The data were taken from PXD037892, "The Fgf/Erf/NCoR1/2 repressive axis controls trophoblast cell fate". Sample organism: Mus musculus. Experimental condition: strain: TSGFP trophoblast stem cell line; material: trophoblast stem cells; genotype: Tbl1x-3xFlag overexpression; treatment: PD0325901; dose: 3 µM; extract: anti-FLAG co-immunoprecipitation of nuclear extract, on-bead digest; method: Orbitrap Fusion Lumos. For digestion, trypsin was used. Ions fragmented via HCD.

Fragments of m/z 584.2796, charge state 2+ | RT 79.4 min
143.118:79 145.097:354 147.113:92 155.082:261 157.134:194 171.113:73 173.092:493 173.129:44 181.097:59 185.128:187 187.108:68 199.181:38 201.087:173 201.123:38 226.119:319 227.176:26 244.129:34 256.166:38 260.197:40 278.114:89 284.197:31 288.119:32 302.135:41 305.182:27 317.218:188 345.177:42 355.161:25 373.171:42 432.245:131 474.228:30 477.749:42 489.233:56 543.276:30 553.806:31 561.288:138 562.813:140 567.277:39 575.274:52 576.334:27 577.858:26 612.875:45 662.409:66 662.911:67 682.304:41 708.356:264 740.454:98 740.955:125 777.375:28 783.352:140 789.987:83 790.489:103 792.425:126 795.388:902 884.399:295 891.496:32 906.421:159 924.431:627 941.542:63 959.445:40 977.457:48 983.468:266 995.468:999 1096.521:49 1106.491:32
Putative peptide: ATAESFEDGLK
ID confidence: 99%
Mods: none
Error: -0.8 ppm
Matched intensity: 67%
Bond coverage: 10 of 10
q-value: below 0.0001
Protein match: Nuclear receptor corepressor 1 (Ncor1, Q60974)
Protein positions: 1314-1324
Order not shown by the fragments: none
Interpreted peaks:
y9: 995.468
y7: 795.388
y8: 924.431
b2: 173.092
a2: 145.097
b3-H2O: 226.119
y6: 708.356
b2-H2O: 155.082
y3: 317.218
int(AE): 201.087
y8-H2O: 906.421
y5: 561.288
y4: 432.245
y1: 147.113
int(GL-CO): 143.118
int(GL): 171.113
y9-H2O(2+): 489.233
parent-H2O(2+): 575.274
y10: 1096.521
y9-H2O: 977.457
a4: 345.177
b4: 373.171
int(TAE): 302.135
y2: 260.197
b3: 244.129
int(AES): 288.119
y5-H2O: 543.276
y7-H2O: 777.375
b4-H2O: 355.161